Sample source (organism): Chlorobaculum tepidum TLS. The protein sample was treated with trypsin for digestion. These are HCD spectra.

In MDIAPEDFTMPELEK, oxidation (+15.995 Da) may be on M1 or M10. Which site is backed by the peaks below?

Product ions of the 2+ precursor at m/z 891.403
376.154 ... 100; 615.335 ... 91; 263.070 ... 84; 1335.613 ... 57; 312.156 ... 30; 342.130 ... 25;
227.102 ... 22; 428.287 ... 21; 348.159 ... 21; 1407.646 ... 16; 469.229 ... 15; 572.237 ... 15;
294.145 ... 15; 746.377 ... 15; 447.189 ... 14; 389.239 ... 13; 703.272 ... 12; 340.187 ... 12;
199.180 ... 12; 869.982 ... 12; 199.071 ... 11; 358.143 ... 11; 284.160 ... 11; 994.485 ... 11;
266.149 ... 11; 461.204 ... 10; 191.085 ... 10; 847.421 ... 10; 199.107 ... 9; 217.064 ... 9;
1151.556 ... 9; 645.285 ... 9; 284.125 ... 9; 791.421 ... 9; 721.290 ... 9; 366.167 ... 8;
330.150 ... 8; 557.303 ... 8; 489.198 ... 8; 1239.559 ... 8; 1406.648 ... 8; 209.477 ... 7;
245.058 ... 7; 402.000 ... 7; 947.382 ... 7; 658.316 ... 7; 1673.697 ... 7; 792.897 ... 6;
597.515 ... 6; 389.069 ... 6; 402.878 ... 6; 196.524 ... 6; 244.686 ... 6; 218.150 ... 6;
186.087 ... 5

The peptide is M[Oxidation]DIAPEDFTMPELEK; the site is M1. Agreement with b2 at 263.070, b3 at 376.154 and y11 at 1335.613 is found for M1 but not for M10.

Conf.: 99%
Ion assignments: 389.239 y3, 615.335 y5, 746.377 y6, 847.421 y7, 994.485 y8, 1335.613 y11, 1406.648 y12, 263.070 b2, 376.154 b3, 447.189 b4, 199.071 b2-CH4SO, 245.058 b2-H2O, 312.156 b3-CH4SO, 358.143 b3-H2O, 348.159 a3, 199.107 internal-PE-CO, 227.102 internal-PE, 330.150 internal-TMP, 340.187 internal-PEL, 342.130 internal-PED, 469.229 internal-PELE, 489.198 internal-PEDF, 721.290 internal-PEDFTM